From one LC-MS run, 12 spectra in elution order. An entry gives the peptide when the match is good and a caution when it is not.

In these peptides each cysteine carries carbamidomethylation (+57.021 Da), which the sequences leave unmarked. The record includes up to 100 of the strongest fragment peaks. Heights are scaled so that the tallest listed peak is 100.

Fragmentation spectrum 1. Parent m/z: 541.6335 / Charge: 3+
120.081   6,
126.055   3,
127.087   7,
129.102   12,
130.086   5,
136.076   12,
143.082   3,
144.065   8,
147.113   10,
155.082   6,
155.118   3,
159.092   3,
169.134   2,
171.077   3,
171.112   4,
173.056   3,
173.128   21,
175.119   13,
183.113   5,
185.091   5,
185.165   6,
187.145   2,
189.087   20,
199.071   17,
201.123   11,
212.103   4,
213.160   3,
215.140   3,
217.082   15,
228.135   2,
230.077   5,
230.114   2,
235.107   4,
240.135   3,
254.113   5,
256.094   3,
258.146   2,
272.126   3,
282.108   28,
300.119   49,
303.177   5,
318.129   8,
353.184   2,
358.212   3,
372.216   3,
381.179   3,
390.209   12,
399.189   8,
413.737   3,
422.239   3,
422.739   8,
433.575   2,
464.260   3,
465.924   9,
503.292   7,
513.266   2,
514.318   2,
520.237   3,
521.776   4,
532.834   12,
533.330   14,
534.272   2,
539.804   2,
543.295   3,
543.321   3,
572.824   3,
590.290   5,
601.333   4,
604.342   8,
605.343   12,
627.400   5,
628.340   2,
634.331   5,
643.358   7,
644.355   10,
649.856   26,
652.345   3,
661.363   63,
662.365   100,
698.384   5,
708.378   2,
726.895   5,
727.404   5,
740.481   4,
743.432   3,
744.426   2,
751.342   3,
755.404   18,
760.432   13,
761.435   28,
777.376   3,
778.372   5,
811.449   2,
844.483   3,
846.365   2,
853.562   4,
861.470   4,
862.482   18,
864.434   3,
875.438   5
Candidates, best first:
#1 LGGPPGPTRPLTSSSAK	90%
Calculated monoisotopic mass: 1621.8788 Da
Intensity explained: 14%
Order not fixed by the main ion series: G6-T12, S13-A16
Fragment matches:
| m/z | ion |
|---|---|
| 649.86 | y13(2+) |
| 755.40 | y16(2+) |
| 129.10 | y1-H2O |
| 201.12 | y2-NH3 |
| 147.11 | y1 |
| 465.92 | y14(3+) |
| 130.09 | y1-NH3 |
| 726.90 | y15(2+) |
| 698.38 | y14(2+) |
| 601.33 | y12(2+) |
| 171.11 | b2 |
| 572.82 | b12(2+) |
| 422.24 | b5 |
| 228.14 | b3 |

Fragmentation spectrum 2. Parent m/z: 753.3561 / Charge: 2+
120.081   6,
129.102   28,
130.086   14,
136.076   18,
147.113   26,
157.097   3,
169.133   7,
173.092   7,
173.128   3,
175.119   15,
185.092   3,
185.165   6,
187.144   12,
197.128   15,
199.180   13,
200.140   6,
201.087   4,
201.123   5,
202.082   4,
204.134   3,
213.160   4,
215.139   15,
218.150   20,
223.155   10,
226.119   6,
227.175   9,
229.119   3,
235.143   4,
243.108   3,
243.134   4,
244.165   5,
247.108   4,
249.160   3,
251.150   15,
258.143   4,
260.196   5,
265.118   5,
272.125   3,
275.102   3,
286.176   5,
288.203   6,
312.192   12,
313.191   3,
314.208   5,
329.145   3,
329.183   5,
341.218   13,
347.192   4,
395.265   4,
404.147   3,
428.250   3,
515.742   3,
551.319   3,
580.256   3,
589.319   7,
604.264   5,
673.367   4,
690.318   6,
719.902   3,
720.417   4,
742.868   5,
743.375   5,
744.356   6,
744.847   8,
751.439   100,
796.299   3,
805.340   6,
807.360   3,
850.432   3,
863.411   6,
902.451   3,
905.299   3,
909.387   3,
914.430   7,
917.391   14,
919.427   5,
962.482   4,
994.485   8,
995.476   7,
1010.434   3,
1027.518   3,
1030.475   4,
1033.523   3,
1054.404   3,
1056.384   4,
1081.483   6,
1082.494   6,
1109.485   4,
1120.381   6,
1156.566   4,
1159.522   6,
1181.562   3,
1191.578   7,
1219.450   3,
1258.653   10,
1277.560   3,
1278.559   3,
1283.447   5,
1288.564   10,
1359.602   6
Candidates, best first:
#1 RTCWPTDLEEAK	99%
Calculated monoisotopic mass: 1504.6980 Da
Intensity explained: 25%
Order not fixed by the main ion series: R1-W4, P5-D7
Fragment matches:
| m/z | ion |
|---|---|
| 129.10 | y1-H2O |
| 147.11 | y1 |
| 218.15 | y2 |
| 130.09 | y1-NH3 |
| 917.39 | b7 |
| 1288.56 | b10 |
| 744.85 | precursor-NH3(2+) |
| 589.32 | y5 |
| 1159.52 | b9 |
| 200.14 | y2-H2O |
| 744.36 | precursor-H2O(2+) |
| 1359.60 | b11 |
| 604.26 | b4 |
| 329.18 | y3-H2O |
| 201.12 | y2-NH3 |
| 347.19 | y3 |
| 1030.48 | b8 |
| 580.26 | b9(2+) |
| 902.45 | y8 |
| 515.74 | b8(2+) |

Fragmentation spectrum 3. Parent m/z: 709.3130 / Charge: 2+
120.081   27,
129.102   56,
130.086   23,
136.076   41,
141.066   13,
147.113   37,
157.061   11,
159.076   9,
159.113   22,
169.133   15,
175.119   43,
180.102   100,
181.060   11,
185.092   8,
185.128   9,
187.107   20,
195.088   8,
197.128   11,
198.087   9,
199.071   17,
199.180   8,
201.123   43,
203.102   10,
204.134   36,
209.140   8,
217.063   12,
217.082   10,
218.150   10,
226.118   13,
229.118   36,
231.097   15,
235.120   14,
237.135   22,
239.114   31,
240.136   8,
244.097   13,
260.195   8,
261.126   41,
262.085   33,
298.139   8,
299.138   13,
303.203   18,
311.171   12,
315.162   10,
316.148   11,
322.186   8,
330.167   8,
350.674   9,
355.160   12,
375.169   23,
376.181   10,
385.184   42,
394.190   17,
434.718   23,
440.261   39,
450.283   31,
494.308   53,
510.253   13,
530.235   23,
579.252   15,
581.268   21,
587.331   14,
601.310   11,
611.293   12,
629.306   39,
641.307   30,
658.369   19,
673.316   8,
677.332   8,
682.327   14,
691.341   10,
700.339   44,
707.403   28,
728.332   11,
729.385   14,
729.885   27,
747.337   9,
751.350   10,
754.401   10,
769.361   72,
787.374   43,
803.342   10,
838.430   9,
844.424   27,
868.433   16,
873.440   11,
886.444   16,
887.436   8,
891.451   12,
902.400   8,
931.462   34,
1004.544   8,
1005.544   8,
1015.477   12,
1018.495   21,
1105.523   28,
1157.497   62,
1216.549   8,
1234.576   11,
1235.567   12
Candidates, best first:
#1 IM[Oxidation]PEEEYSEFK	90%
Calculated monoisotopic mass: 1416.6119 Da
Intensity explained: 16%
Order not fixed by the main ion series: I1-M2, P3-E6, S8-F10
Fragment matches:
| m/z | ion |
|---|---|
| 1157.50 | y9 |
| 129.10 | y1-H2O |
| 136.08 | Imm-Y |
| 261.13 | b2 |
| 147.11 | y1 |
| 120.08 | Imm-F |
| 130.09 | y1-NH3 |
| 579.25 | y9(2+) |
| 510.25 | y4 |
| 197.13 | b2-CH4SO |
| 673.32 | y5 |

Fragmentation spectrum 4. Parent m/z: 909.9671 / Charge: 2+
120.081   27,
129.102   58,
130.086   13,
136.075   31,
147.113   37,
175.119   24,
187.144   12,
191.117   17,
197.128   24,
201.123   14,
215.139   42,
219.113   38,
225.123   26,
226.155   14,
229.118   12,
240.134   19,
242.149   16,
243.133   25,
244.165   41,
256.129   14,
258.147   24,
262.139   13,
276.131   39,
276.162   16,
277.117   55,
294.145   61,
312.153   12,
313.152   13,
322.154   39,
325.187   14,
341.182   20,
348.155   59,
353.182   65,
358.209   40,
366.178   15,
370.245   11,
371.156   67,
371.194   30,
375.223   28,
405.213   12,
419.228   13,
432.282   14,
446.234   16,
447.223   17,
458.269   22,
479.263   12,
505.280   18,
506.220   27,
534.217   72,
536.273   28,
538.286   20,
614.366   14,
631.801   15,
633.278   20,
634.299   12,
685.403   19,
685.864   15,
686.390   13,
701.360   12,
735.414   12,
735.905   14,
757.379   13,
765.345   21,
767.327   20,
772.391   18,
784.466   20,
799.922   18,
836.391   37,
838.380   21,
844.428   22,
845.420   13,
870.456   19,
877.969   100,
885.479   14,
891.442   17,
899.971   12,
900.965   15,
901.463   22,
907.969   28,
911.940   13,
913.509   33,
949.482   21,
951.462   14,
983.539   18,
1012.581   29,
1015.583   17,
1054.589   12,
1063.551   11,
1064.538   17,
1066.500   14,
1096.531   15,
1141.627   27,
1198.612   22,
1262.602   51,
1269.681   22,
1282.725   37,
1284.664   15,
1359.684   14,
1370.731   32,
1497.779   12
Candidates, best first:
#1 KLQEEELLATQVDM[Oxidation]R	90%
Calculated monoisotopic mass: 1817.9193 Da
Intensity explained: 15%
Order not fixed by the main ion series: K1-Q3, A9-D13
Fragment matches:
| m/z | ion |
|---|---|
| 877.97 | precursor-CH4SO(2+) |
| 322.15 | y2 |
| 836.39 | y7 |
| 175.12 | y1 |
| 901.46 | precursor-H2O(2+) iso1 |
| 949.48 | y8 |
| 870.46 | b7 |
| 983.54 | b8 |
| 772.39 | y7-CH4SO |
| 900.97 | precursor-H2O(2+) |
| 885.48 | y8-CH4SO |
| 757.38 | b6 |
| 1497.78 | b13 |
| 701.36 | y6-CH4SO |
| 370.25 | b3 |
Likely interfering peptide: FAEVTQEVEVARPVDK (2+), giving y1 147.11, b2 219.11, y2 262.14, b3 348.16, b4 447.22, y5 614.37, y6 685.40, y7 784.47, y8 913.51, y9 1012.58, y10 1141.63, y11 1269.68, b12 1359.68, y12 1370.73

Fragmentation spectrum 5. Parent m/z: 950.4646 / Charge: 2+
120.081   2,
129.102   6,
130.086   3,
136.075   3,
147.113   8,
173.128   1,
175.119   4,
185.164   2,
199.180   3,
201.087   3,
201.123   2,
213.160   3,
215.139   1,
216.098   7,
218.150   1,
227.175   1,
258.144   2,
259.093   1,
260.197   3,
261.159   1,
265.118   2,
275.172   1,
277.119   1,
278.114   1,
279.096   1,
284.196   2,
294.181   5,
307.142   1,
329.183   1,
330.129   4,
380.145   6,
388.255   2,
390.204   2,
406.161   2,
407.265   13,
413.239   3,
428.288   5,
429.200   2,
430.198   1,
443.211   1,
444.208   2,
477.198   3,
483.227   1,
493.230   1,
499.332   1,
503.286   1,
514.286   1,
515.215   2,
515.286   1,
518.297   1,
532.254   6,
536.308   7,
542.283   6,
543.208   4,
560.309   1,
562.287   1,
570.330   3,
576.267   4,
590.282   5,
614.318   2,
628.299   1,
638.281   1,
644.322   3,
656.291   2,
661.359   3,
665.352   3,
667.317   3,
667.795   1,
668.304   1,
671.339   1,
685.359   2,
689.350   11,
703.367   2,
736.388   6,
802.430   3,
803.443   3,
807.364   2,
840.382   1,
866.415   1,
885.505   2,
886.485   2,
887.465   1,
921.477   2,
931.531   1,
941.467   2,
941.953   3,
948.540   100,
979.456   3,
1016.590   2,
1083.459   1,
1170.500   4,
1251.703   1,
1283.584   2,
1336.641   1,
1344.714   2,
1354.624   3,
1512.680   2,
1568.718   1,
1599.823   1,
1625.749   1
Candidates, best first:
#1 [Gln->pyro-Glu]-QRTNPSPTNPFSSDLQK	90%
Calculated monoisotopic mass: 1898.9123 Da
Intensity explained: 12%
Order not fixed by the main ion series: Q1-N4, P5-S6, P7-N9, P10-S13
Fragment matches:
| m/z | ion |
|---|---|
| 147.11 | y1 |
| 129.10 | y1-H2O |
| 130.09 | y1-NH3 |
| 979.46 | b9 |
| 667.32 | b6 |
| 941.95 | precursor-NH3(2+) |
| 1512.68 | b14 |
| 120.08 | Imm-F |
| 388.26 | y3 |
| 258.14 | y2-NH3 |
| 921.48 | y8 |
| 941.47 | precursor-H2O(2+) |
| 483.23 | b4 |
| 275.17 | y2 |
| 1625.75 | b15 |
| 503.29 | y4 |

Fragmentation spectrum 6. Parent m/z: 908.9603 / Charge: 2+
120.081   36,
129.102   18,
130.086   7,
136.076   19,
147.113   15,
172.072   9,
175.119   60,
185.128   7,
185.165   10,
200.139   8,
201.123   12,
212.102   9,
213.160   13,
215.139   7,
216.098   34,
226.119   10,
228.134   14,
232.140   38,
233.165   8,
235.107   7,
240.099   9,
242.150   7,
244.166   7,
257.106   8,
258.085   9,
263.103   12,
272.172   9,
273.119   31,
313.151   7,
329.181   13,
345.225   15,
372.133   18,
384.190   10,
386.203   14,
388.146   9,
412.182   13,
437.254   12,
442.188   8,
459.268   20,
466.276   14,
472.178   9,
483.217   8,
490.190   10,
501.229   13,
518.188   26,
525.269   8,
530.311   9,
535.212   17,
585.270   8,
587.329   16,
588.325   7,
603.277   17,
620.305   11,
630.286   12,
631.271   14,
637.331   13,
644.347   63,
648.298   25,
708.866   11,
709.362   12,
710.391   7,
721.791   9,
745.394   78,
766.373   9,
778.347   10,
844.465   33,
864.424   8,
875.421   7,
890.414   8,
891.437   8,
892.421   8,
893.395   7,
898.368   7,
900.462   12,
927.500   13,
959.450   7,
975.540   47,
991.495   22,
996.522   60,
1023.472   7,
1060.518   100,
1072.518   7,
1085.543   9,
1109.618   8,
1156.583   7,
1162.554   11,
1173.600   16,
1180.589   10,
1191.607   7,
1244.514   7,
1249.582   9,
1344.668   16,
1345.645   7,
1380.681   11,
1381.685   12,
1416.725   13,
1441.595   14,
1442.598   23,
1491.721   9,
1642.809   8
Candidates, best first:
#1 [Gln->pyro-Glu]-QGSGVILRQEEAEYVR	90%
Calculated monoisotopic mass: 1815.9115 Da
Intensity explained: 14%
Order not fixed by the main ion series: Q1-V5, L7-R8, Q9-E10, A12-E13, Y14-V15
Fragment matches:
| m/z | ion |
|---|---|
| 175.12 | y1 |
| 136.08 | Imm-Y |
| 412.18 | b5 |
| 637.33 | y5 |
| 900.46 | precursor-NH3(2+) |
| 1381.69 | b13 iso1 |
| 437.25 | y3 |
| 1380.68 | b13 |
| 620.31 | y5-NH3 |
| 1162.55 | y9-NH3 |
| 1180.59 | b11 |
| 384.19 | a5 |
| 766.37 | y6 |
| 525.27 | b6 |
| 1642.81 | b15 |
| 1023.47 | y8 |

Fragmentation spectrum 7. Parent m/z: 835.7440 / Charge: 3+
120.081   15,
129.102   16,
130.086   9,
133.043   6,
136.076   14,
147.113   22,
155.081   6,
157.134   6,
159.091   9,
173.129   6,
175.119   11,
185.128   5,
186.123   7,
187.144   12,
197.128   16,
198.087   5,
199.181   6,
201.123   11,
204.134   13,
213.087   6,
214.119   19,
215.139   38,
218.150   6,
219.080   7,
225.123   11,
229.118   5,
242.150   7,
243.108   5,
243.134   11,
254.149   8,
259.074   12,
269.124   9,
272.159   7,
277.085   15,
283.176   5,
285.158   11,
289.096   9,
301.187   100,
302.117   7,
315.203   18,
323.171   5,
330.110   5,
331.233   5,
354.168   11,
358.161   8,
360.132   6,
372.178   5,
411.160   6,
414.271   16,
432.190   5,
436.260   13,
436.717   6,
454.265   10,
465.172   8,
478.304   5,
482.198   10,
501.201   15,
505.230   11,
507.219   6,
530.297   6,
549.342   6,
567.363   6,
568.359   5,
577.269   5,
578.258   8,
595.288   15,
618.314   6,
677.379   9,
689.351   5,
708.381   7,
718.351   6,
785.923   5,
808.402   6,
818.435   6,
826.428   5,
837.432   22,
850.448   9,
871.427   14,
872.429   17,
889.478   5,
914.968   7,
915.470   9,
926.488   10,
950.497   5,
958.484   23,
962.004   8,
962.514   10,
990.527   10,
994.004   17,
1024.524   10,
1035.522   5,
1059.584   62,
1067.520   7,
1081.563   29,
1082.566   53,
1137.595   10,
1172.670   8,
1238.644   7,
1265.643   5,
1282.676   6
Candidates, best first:
#1 EIEM[Oxidation]ASEERPPAQALEIMM[Oxidation]GLK	60%
#2 EIEM[Oxidation]ASEERPPAQALEIM[Oxidation]MGLK	40%
Fragment matches (top candidate):
| m/z | ion |
|---|---|
| 215.14 | a2 |
| 958.48 | y17(2+) |
| 147.11 | y1 |
| 994.00 | y18(2+) |
| 129.10 | y1-H2O |
| 501.20 | b4-H2O |
| 595.29 | y5 |
| 354.17 | b3-H2O |
| 243.13 | b2 |
| 225.12 | b2-H2O |
| 926.49 | y17-CH4SO(2+) |
| 962.51 | y18-CH4SO(2+) iso1 |
| 915.47 | y16(2+) iso1 |
| 130.09 | y1-NH3 |
| 850.45 | y15(2+) |
| 962.00 | y18-CH4SO(2+) |
| 914.97 | y16(2+) |
| 1067.52 | y19(2+) |
| 708.38 | y6 |
| 785.92 | y14(2+) |
| 950.50 | y8 |
| 1035.52 | y19-CH4SO(2+) |
| 372.18 | b3 |

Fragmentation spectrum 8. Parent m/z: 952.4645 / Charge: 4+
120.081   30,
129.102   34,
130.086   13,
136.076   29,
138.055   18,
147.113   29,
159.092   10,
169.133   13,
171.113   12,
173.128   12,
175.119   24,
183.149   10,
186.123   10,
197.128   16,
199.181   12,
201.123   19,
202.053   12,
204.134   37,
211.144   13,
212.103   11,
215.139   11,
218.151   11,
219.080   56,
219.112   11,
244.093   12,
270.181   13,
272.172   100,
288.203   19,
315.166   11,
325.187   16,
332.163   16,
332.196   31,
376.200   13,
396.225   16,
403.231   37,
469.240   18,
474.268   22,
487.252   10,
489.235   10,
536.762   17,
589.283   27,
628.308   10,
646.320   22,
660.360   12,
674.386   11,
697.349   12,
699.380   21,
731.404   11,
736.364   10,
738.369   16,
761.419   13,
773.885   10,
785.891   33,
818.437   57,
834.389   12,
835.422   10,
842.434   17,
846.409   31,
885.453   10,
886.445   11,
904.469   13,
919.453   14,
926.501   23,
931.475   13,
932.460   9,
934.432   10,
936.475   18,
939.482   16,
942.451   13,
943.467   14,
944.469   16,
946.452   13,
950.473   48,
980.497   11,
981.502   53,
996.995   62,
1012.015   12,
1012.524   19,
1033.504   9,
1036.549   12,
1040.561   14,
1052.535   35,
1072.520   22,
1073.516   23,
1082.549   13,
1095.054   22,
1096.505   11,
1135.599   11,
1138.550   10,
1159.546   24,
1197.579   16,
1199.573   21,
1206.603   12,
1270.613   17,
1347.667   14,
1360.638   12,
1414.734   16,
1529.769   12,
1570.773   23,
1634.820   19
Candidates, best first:
#1 APGGLSYPAASPTPHAAFLADPVSNM[Oxidation]AM[Oxidation]AYGSSLAAQGK	99%
Calculated monoisotopic mass: 3805.8080 Da
Intensity explained: 38%
Order not fixed by the main ion series: A1-L5, S6-Y7, P8-A10, S11-A16, F18-A20, P22-V23, S24-M26, S33-L34
Fragment matches:
| m/z | ion |
|---|---|
| 997.00 | b21(2+) |
| 818.44 | y9 |
| 981.50 | y10 |
| 204.13 | y2 |
| 403.23 | y4 |
| 1052.54 | y11 |
| 129.10 | y1-H2O |
| 332.20 | y3 |
| 120.08 | Imm-F |
| 147.11 | y1 |
| 136.08 | Imm-Y |
| 1095.05 | b23(2+) |
| 646.32 | b7 |
| 474.27 | y5 |
| 1199.57 | y12 |
| 1270.61 | y13 |
| 738.37 | b16(2+) |
| 325.19 | internal-PGGL |
| 332.16 | internal-YPA |
| 939.48 | b20(2+) |
| 396.23 | b5 |
| 761.42 | y8 |
| 130.09 | y1-NH3 |
| 1360.64 | y27-H2O(2+) |
| 674.39 | y7 |
| 212.10 | internal-PGG |
| 315.17 | y3-NH3 |
| 773.89 | b17(2+) |
| 628.31 | b7-H2O |
| 186.12 | y2-H2O |
| 885.45 | b10 |

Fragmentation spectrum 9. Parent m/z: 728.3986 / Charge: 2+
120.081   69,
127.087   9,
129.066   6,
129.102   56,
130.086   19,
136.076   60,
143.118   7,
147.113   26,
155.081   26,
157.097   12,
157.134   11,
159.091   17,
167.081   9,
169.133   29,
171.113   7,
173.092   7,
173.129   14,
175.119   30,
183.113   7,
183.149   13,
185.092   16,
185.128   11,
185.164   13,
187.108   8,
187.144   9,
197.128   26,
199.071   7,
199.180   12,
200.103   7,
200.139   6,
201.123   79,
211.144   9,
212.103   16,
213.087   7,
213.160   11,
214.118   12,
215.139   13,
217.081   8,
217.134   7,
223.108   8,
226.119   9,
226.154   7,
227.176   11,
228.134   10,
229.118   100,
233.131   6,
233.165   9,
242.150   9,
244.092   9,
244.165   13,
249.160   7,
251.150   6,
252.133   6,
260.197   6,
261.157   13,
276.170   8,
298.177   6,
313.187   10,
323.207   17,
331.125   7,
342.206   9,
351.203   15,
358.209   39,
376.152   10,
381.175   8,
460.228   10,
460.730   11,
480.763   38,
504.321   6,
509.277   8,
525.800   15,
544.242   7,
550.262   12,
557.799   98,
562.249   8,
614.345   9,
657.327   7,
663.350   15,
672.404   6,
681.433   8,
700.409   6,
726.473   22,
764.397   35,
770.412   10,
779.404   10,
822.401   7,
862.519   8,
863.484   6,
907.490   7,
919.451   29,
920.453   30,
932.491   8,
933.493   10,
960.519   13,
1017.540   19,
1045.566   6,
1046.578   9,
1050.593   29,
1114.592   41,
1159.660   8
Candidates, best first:
#1 DLLPGPVTLVM[Oxidation]ER	99%
Calculated monoisotopic mass: 1454.7803 Da
Intensity explained: 36%
Order not fixed by the main ion series: D1-L2, P6-V7, V10-E12
Fragment matches:
| m/z | ion |
|---|---|
| 229.12 | b2 |
| 557.80 | y10(2+) |
| 201.12 | a2 |
| 1114.59 | y10 |
| 480.76 | y8(2+) |
| 764.40 | y6 |
| 175.12 | y1 |
| 1050.59 | y10-CH4SO |
| 1017.54 | y9 |
| 351.20 | internal-PGPV |
| 525.80 | y10-CH4SO(2+) |
| 663.35 | y5 |
| 960.52 | y8 |
| 550.26 | y4 |
| 376.15 | internal-VM[Oxidation]E |
| 614.35 | y11(2+) |
| 342.21 | b3 |
| 509.28 | y9(2+) |
| 252.13 | internal-PGP |
| 298.18 | internal-PVT |

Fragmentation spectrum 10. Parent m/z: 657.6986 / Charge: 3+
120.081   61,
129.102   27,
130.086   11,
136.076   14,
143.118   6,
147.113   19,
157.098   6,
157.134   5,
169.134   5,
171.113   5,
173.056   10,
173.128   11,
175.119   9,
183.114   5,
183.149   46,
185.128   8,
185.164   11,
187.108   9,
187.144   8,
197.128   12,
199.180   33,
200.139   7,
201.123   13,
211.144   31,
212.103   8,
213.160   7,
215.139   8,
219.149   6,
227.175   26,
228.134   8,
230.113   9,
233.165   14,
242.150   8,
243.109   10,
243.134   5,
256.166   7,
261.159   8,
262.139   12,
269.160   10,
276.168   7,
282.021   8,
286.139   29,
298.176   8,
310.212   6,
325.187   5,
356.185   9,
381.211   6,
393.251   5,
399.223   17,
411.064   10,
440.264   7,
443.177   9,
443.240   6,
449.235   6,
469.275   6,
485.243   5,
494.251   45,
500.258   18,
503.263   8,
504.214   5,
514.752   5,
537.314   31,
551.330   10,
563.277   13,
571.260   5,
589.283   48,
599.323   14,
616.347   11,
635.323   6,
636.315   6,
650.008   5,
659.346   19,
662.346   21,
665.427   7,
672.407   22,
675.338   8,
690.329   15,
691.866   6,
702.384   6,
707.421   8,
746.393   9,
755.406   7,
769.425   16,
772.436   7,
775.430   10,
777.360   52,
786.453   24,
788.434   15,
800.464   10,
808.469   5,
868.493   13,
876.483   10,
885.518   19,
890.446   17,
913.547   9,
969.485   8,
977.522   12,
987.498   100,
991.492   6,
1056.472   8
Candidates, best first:
#1 FINQLLGVVPLSTPTEDK	99%
Calculated monoisotopic mass: 1970.0724 Da
Intensity explained: 62%
Order not fixed by the main ion series: F1-I2, N3-Q4, L6-G7, P14-E16
Fragment matches:
| m/z | ion |
|---|---|
| 987.50 | y9 |
| 120.08 | Imm-F |
| 777.36 | y7 |
| 589.28 | y5 |
| 183.15 | internal-PL-CO |
| 494.25 | y9(2+) |
| 199.18 | internal-LL-CO |
| 211.14 | internal-PL |
| 286.14 | y5-H2O(2+) |
| 129.10 | y1-H2O |
| 227.18 | internal-LL |
| 786.45 | b7 |
| 885.52 | b8 |
| 147.11 | y1 |
| 399.22 | internal-PLST |
| 890.45 | y8 |
| 769.43 | b7-NH3 |
| 690.33 | y6 |
| 233.17 | a2 |
| 599.32 | b5-NH3 |
| 868.49 | b8-NH3 |
| 201.12 | internal-LS |
| 197.13 | internal-VP |
| 262.14 | y2 |
| 130.09 | y1-NH3 |
| 616.35 | b5 |
| 173.13 | internal-LS-CO |
| 243.11 | internal-NQ |
| 443.18 | internal-PTED |
| 242.15 | internal-QL |
| 503.26 | b4 |
| 261.16 | b2 |
| 228.13 | internal-IN |
| 969.49 | y9-H2O |
| 298.18 | internal-PLS |
| 200.14 | internal-IN-CO |
| 256.17 | internal-GVV |
| 310.21 | internal-VPL |
| 143.12 | internal-LG-CO |
| 469.28 | internal-INQL |
| 157.10 | internal-GV |
| 183.11 | internal-LS-H2O |
| 169.13 | internal-VP-CO |
| 171.11 | internal-LG |

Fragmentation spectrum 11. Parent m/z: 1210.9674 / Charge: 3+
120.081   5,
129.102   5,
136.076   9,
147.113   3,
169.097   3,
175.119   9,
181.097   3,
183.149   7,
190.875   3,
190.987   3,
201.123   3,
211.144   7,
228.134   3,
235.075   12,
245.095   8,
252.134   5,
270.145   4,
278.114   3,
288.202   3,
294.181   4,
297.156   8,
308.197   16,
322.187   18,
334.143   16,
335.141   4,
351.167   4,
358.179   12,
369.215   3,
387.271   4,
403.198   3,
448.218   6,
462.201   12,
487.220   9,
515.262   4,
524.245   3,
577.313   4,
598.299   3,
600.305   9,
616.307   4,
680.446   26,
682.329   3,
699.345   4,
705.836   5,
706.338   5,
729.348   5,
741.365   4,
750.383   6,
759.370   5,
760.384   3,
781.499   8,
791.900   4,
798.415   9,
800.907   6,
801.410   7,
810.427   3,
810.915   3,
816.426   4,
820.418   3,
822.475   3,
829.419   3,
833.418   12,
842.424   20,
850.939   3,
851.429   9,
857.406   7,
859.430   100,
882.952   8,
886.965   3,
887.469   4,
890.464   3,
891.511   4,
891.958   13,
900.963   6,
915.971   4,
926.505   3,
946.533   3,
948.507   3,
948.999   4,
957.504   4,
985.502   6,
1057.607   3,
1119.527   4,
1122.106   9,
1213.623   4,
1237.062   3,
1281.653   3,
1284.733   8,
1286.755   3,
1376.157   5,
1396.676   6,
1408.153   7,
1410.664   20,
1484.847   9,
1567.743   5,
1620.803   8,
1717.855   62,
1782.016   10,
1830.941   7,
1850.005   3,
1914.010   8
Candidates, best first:
#1 M[Oxidation]PIEIEQKPAQFATTVLPPIPANSFQLESDFR	90%
Calculated monoisotopic mass: 3629.8440 Da
Intensity explained: 60%
Order not fixed by the main ion series: M1-P2, P9-Q11, F12-A13, P19-I20, P21-E28, S29-D30
Fragment matches:
| m/z | ion |
|---|---|
| 859.43 | y15(2+) |
| 1717.86 | y15 |
| 1410.66 | y12 |
| 842.42 | b15-H2O(2+) |
| 322.19 | y2 |
| 308.20 | internal-LPP |
| 891.96 | b16-H2O(2+) |
| 358.18 | b3 |
| 487.22 | b4 |
| 600.31 | b5 |
| 851.43 | b15(2+) |
| 175.12 | y1 |
| 297.16 | internal-PAQ |
| 1620.80 | y14 |
| 245.10 | b2 |
| 1914.01 | b17 |
| 857.41 | b7 |
| 1830.94 | y16 |
| 211.14 | internal-PI |
| 183.15 | internal-PI-CO |
| 801.41 | b14(2+) iso1 |
| 900.96 | b16(2+) |
| 448.22 | internal-QFAT |
| 800.91 | b14(2+) |
| 750.38 | b13(2+) |
| 985.50 | b8 |
| 729.35 | b6 |
| 706.34 | y12(2+) iso1 |
| 705.84 | y12(2+) |
| 120.08 | Imm-F |
| 791.90 | b14-H2O(2+) |
| 294.18 | b3-CH4SO |
| 949.00 | b17-NH3(2+) |
| 616.31 | internal-PAQFAT |
| 915.97 | y16(2+) |
| 957.50 | b17(2+) |
| 515.26 | internal-PAQFA |
| 169.10 | internal-PA |
| 181.10 | b2-CH4SO |
| 201.12 | internal-TV |
| 524.25 | y4 |
| 1850.01 | b17-CH4SO |
| 948.51 | b17-H2O(2+) |
| 1281.65 | b11 |

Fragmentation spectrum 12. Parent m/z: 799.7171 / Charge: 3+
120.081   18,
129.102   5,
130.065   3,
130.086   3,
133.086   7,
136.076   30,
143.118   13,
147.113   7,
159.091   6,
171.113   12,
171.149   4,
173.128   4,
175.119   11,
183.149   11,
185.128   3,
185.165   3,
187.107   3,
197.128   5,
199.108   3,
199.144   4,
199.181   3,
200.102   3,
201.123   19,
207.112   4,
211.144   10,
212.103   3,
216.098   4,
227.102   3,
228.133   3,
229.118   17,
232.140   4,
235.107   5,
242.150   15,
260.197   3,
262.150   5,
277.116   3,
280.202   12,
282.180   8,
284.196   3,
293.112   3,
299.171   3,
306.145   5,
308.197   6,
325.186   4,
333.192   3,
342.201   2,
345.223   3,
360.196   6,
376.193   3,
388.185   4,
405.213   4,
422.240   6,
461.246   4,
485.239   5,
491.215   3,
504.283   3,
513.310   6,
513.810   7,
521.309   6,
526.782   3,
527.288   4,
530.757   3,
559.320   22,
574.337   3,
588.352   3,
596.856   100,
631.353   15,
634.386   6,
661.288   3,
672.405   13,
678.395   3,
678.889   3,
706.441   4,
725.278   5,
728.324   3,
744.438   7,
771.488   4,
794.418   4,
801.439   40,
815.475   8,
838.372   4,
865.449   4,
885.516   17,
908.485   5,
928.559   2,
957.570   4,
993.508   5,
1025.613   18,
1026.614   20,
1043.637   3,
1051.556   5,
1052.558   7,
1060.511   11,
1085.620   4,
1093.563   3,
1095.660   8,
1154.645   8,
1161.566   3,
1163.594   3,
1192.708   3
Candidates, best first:
#1 GILQYDM[Oxidation]WNVTPTDLWDWK	90%
Calculated monoisotopic mass: 2396.1147 Da
Intensity explained: 14%
Order not fixed by the main ion series: G1-I2, Q4-V10, P12-D17
Fragment matches:
| m/z | ion |
|---|---|
| 136.08 | Imm-Y |
| 143.12 | a2 |
| 171.11 | b2 |
| 1060.51 | y8 |
| 147.11 | y1 |
| 159.09 | Imm-W |
| 129.10 | y1-H2O |
| 216.10 | y3-NH3(2+) |
| 130.09 | y1-NH3 |
| 530.76 | y8(2+) |
| 284.20 | b3 |
| 333.19 | y2 |
| 1161.57 | y9 |

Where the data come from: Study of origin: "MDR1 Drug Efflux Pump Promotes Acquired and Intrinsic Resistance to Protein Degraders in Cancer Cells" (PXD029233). The biological material was derived from Homo sapiens. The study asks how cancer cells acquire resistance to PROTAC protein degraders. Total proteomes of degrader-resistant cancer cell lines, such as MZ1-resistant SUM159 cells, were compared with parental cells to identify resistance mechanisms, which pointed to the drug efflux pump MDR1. The digestion used trypsin. Dissociation method: HCD.